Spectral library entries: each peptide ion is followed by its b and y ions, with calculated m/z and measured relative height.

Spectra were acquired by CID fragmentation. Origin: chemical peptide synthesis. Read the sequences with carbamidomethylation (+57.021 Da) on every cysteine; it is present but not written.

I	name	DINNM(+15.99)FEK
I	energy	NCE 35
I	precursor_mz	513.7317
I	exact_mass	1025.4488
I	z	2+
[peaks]
147.113: I = 2 y1
229.118: I = 19 b2
276.155: I = 3 y2
343.161: I = 4 b3
399.676: I = 18 y6^2
423.224: I = 7 y3
456.218: I = 4 y7^2
457.204: I = 2 b4
570.259: I = 5 y4
604.240: I = 5 b5
684.302: I = 18 y5
751.308: I = 3 b6
798.345: I = 100 y6
880.351: I = 18 b7
$$$$

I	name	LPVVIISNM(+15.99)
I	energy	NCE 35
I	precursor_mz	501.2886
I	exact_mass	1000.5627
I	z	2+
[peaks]
166.053: I = 15 y1
211.144: I = 4 b2
280.096: I = 9 y2
310.213: I = 4 b3
367.128: I = 54 y3
409.281: I = 19 b4
480.212: I = 100 y4
522.365: I = 100 b5
593.296: I = 12 y5
635.449: I = 75 b6
692.365: I = 5 y6
722.481: I = 11 b7
791.433: I = 3 y7
836.524: I = 18 b8
888.486: I = 1 y8
$$$$

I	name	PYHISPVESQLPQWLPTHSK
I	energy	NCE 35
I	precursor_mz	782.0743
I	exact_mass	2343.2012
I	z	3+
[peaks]
234.145: I = 1 y2
261.123: I = 3 b2
348.179: I = 1 b6^2
371.204: I = 3 y3
398.182: I = 13 b3
462.235: I = 8 b8^2
472.251: I = 2 y4
498.767: I = 1 y8^2
505.751: I = 3 b9^2
511.266: I = 13 b4
547.293: I = 63 y9^2
569.304: I = 72 y5
598.298: I = 10 b5
603.835: I = 17 y10^2
626.322: I = 29 b11^2
667.864: I = 5 y11^2
674.848: I = 3 b12^2
682.388: I = 20 y6
695.351: I = 92 b6
711.380: I = 12 y12^2
738.878: I = 9 b13^2
794.420: I = 5 b7
825.436: I = 2 y14^2
831.917: I = 13 b14^2
868.468: I = 21 y7
873.962: I = 23 y15^2
888.459: I = 31 b15^2
917.478: I = 57 y16^2
923.462: I = 11 b8
936.986: I = 3 b16^2
974.020: I = 46 y17^2
987.510: I = 8 b17^2
996.526: I = 7 y8
1010.494: I = 3 b9
1042.550: I = 30 y18^2
1056.039: I = 11 b18^2
1093.579: I = 100 y9
1099.555: I = 4 b19^2
1124.081: I = 2 y19^2
1138.553: I = 9 b10
1206.663: I = 5 y10
1251.637: I = 36 b11
1334.722: I = 1 y11
1421.754: I = 2 y12
$$$$

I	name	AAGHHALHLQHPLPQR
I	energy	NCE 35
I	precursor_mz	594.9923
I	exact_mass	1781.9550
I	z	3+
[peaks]
175.119: I = 1 y1
200.103: I = 5 b3
303.178: I = 4 y2
305.687: I = 2 y5^2
329.675: I = 1 b7^2
337.162: I = 10 b4
374.217: I = 15 y6^2
398.204: I = 7 b8^2
400.230: I = 16 y3
438.246: I = 4 y7^2
454.746: I = 7 b9^2
474.221: I = 10 b5
494.788: I = 21 y8^2
513.314: I = 10 y4
518.775: I = 28 b10^2
545.258: I = 17 b6
563.317: I = 40 y9^2
587.305: I = 40 b11^2
610.367: I = 100 y5
619.859: I = 16 y10^2
635.831: I = 9 b12^2
655.378: I = 41 y11^2
658.342: I = 7 b7
692.373: I = 19 b13^2
723.907: I = 51 y12^2
740.900: I = 7 b14^2
747.426: I = 30 y6
792.437: I = 9 y13^2
795.401: I = 10 b8
804.929: I = 11 b15^2
820.948: I = 5 y14^2
856.466: I = 6 y15^2
875.485: I = 12 y7
908.485: I = 10 b9
988.569: I = 4 y8
1036.544: I = 17 b10
1173.602: I = 1 b11
$$$$

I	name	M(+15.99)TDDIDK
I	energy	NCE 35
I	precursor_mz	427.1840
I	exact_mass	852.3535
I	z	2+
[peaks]
147.113: I = 40 y1
249.090: I = 20 b2
262.140: I = 40 y2
375.224: I = 40 y3
479.144: I = 40 b4
605.278: I = 100 y5
706.325: I = 40 y6
707.255: I = 20 b6
$$$$

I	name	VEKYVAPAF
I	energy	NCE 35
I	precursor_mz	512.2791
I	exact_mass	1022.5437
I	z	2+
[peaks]
166.086: I = 10 y1
229.118: I = 13 b2
237.123: I = 5 y2
310.176: I = 1 b5^2
334.176: I = 79 y3
357.213: I = 3 b3
394.221: I = 10 b7^2
398.224: I = 2 y7^2
405.213: I = 82 y4
429.740: I = 36 b8^2
462.745: I = 8 y8^2
504.282: I = 25 y5
520.277: I = 3 b4
619.345: I = 76 b5
667.345: I = 8 y6
690.382: I = 100 b6
787.435: I = 6 b7
795.440: I = 50 y7
858.472: I = 40 b8
924.483: I = 6 y8
$$$$